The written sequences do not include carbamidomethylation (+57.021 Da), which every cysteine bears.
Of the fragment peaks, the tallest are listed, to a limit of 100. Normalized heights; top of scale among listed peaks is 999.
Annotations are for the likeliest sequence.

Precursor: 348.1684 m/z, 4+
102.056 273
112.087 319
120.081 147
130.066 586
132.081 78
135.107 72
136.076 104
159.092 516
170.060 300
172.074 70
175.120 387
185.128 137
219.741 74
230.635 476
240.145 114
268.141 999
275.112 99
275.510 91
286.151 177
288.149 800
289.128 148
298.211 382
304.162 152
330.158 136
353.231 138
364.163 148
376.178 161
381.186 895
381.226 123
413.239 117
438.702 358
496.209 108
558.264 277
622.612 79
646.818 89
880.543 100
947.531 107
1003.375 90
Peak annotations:
268.141,b2-H2O
381.186,y5 2+
288.149,y4 2+
159.092,Imm-W
230.635,y3 2+
175.120,y1
438.702,y6 2+
112.087,Imm-R-NH3
558.264,y4-NH3
102.056,a1
286.151,b2
304.162,y2
381.226,b3-H2O
Best hit: ERLDDWDRER (high)
Formula: C57H88N20O21
Precursor error: +0.9 ppm
Share of listed intensity explained: 61%
Cleavages seen: 7 of 9
Organism: Homo sapiens
Precursor neutral mass: 1388.644 Da
Stretches of unproven order: E1-R2, L3-D4

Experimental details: Material from Homo sapiens was analysed. The sample: material: cultured cells; method: SILAC triplex (light, medium, heavy), Q Exactive HCD DDA; mixed cell types: embryonic stem cells, embryonic stem cell-derived MSC, bone marrow-derived MSC; extract: chromatin-bound protein fraction; fraction: 1. Protease for the digest: trypsin. These are HCD spectra.